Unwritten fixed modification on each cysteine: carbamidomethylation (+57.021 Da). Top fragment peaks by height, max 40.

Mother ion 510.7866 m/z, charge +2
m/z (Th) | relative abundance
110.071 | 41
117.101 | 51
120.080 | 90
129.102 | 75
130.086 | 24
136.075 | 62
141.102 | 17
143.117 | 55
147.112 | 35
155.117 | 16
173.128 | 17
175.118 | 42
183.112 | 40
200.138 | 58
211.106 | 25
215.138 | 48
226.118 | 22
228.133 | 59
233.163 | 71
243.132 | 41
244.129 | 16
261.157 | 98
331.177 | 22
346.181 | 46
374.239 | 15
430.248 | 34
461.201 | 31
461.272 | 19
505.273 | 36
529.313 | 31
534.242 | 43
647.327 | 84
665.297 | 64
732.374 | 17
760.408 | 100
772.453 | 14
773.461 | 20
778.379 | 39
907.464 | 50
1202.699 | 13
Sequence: LFIIQACR
ID confidence: very likely, 95%
Elemental formula: C46H77N13O11S
Calculated mass: 1019.5586 Da
Precursor error: +0.0 ppm
Bond coverage: 5 of 7
Order not fixed by the main ion series: Q5-C7
Peak assignments:
| m/z | ion |
|---|---|
| 175.118 | y1 |
| 534.242 | y4 |
| 647.327 | y5 |
| 760.408 | y6 |
| 907.464 | y7 |
| 261.157 | b2 |
| 374.239 | b3 |
| 233.163 | a2 |
| 120.080 | imm. F |

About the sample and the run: Sample species: Mus musculus. Experimental condition: strain: Hepa 1-6 syngeneic tumor; material: tumor tissue, formalin-fixed paraffin-embedded. For digestion, trypsin was used. MS/MS acquired on Orbitrap Exploris 480.